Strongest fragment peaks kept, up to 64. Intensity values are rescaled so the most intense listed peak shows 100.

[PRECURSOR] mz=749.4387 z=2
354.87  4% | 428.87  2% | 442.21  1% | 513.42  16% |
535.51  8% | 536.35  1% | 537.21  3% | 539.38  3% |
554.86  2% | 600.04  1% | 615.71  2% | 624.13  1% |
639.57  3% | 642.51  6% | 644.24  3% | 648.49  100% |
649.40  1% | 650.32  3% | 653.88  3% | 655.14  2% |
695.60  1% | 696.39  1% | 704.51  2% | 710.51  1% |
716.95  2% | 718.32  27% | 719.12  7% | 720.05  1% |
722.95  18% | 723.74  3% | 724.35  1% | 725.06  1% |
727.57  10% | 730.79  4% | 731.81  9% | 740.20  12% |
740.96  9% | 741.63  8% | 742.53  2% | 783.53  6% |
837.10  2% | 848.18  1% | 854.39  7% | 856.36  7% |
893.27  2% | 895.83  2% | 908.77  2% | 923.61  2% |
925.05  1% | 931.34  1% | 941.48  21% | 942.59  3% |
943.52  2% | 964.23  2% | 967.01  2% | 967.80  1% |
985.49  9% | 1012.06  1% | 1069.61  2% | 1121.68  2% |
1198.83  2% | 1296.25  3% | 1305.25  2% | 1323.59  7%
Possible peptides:
- TTPEKSLVEPIKR: confident, 99%
Modified residues: none; Monoisotopic mass: 1496.8562 Da; Matched intensity: 51%; Cleavages seen: 8 of 12; From protein: Large ribosomal subunit protein uL2 (rplB, A0A2T5IPC1); Location: 27-39
Peaks accounted for:
354.87  4% = unknown | 428.87  2% = unknown | 442.21  1% = unknown | 513.42  16% = y4 |
535.51  8% = y9²⁺ | 536.35  1% = unknown | 537.21  3% = unknown | 539.38  3% = b5-H2O |
554.86  2% = unknown | 600.04  1% = unknown | 615.71  2% = unknown | 624.13  1% = unknown |
639.57  3% = unknown | 642.51  6% = y5 | 644.24  3% = b6 | 648.49  100% = y11²⁺ |
649.40  1% = unknown | 650.32  3% = unknown | 653.88  3% = unknown | 655.14  2% = unknown |
695.60  1% = unknown | 696.39  1% = unknown | 704.51  2% = unknown | 710.51  1% = unknown |
716.95  2% = unknown | 718.32  27% = unknown | 719.12  7% = unknown | 720.05  1% = unknown |
722.95  18% = unknown | 723.74  3% = unknown | 724.35  1% = unknown | 725.06  1% = unknown |
727.57  10% = unknown | 730.79  4% = unknown | 731.81  9% = unknown | 740.20  12% = unknown |
740.96  9% = unknown | 741.63  8% = unknown | 742.53  2% = unknown | 783.53  6% = unknown |
837.10  2% = unknown | 848.18  1% = unknown | 854.39  7% = y7 | 856.36  7% = b8 |
893.27  2% = unknown | 895.83  2% = unknown | 908.77  2% = unknown | 923.61  2% = y8-H2O |
925.05  1% = unknown | 931.34  1% = unknown | 941.48  21% = y8 | 942.59  3% = y8 isotope |
943.52  2% = unknown | 964.23  2% = unknown | 967.01  2% = unknown | 967.80  1% = unknown |
985.49  9% = b9 | 1012.06  1% = unknown | 1069.61  2% = y9 | 1121.68  2% = unknown |
1198.83  2% = y10 | 1296.25  3% = unknown | 1305.25  2% = unknown | 1323.59  7% = b12

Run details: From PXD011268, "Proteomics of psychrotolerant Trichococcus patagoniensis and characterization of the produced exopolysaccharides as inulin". Organism of origin: Trichococcus patagoniensis. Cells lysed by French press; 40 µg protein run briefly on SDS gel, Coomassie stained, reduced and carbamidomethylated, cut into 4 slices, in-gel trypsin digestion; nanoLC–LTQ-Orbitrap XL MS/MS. The sample: strain: DSM 18806T; material: cells; treatment: growth at 30 °C; extract: French press lysate, in-gel tryptic digest; fraction: gel slice c. Cleaved with trypsin. Fragmentation was done with CID. Fragments were measured at unit resolution, so match them within 0.5 m/z.